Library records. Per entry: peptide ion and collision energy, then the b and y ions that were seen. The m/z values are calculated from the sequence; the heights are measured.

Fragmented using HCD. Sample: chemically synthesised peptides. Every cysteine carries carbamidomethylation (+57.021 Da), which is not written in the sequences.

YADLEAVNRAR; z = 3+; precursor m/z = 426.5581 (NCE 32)
175.119 51 y1
235.108 8 b2
246.156 6 y2
343.706 34 y6(2+)
350.135 4 b3
408.228 16 y7(2+)
464.770 92 y8(2+)
516.300 5 y4
522.283 100 y9(2+)
557.802 100 y10(2+)
686.406 5 y6
815.448 6 y7

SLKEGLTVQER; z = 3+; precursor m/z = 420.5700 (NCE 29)
175.119 25 y1
201.123 13 b2
258.145 3 b5(2+)
266.148 3 y4(2+)
304.162 18 y2
432.220 100 y3
458.261 3 b4
515.282 11 b5
530.293 13 y9(2+)
531.289 56 y4
628.366 16 b6
632.336 32 y5
729.414 9 b7
802.442 5 y7
931.484 5 y8

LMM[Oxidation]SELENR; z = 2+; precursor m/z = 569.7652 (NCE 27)
175.119 4 y1
245.132 32 b2
289.162 14 y2
392.167 15 b3
418.204 16 y3
447.703 43 y7(2+)
479.199 2 b4
513.223 53 y8(2+)
531.289 30 y4
608.242 4 b5
660.331 18 y5
721.326 2 b6
747.363 86 y6
894.399 100 y7
1025.439 11 y8

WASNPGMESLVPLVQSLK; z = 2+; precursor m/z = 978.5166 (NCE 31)
147.113 3 y1
258.124 23 b2
260.197 2 y2
345.156 8 b3
347.229 7 y3
459.199 5 b4
475.287 12 y4
574.356 9 y5
687.440 2 y6
744.313 2 b7
749.421 17 y14(2+)
784.493 100 y7
873.356 2 b8
883.561 21 y8
996.645 8 y9
1073.472 2 b10
1083.677 19 y10
1172.541 2 b11
1212.720 16 y11
1343.760 6 y12
1400.782 7 y13
1497.834 30 y14
1611.877 1 y15
1698.909 1 y16

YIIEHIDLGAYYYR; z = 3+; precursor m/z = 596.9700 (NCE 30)
175.119 15 y1
277.155 35 b2
332.658 13 y4(2+)
338.182 24 y2
368.177 1 y5(2+)
390.239 1 b3
442.729 6 b7(2+)
501.246 63 y3
635.814 93 y10(2+)
656.340 12 b5
664.309 69 y4
700.336 18 y11(2+)
735.346 32 y5
756.878 93 y12(2+)
769.424 7 b6
792.367 100 y6
813.420 34 y13(2+)
884.451 27 b7
905.452 37 y7
997.535 6 b8
1020.479 83 y8
1054.557 15 b9
1125.594 10 b10
1133.563 45 y9
1270.621 9 y10
1399.664 2 y11

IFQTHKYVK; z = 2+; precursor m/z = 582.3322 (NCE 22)
147.113 53 y1
246.181 19 y2
261.160 43 b2
389.218 25 b3
409.245 18 y3
452.256 82 y7(2+)
509.279 63 b8(2+)
525.790 100 y8(2+)
537.340 12 y4
627.325 7 b5
674.398 26 y5
755.420 26 b6
775.446 48 y6
903.505 79 y7
918.483 17 b7
1017.552 77 b8
1050.573 13 y8

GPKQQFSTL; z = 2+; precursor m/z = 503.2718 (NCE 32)
132.102 61 y1
155.081 17 b2
233.150 100 y2
270.150 7 b5(2+)
283.176 17 b3
320.182 5 y3
343.685 6 b6(2+)
387.201 9 b7(2+)
411.235 23 b4
539.294 44 b5
686.362 45 b6
773.394 23 b7
851.462 7 y7
874.442 15 b8

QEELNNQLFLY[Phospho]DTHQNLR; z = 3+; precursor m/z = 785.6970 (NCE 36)
175.119 61 y1
258.108 33 b2
288.203 11 y2
334.185 24 y5(2+)
384.709 11 y6(2+)
387.151 38 b3
402.246 48 y3
442.223 5 y7(2+)
530.305 93 y4
563.737 57 y8(2+)
614.278 7 b5
620.280 67 y9(2+)
667.363 71 y5
693.814 87 y10(2+)
750.356 33 y11(2+)
768.411 100 y6
883.438 97 y7
1126.468 99 y8
1239.552 69 y9
1386.620 86 y10
1499.704 20 y11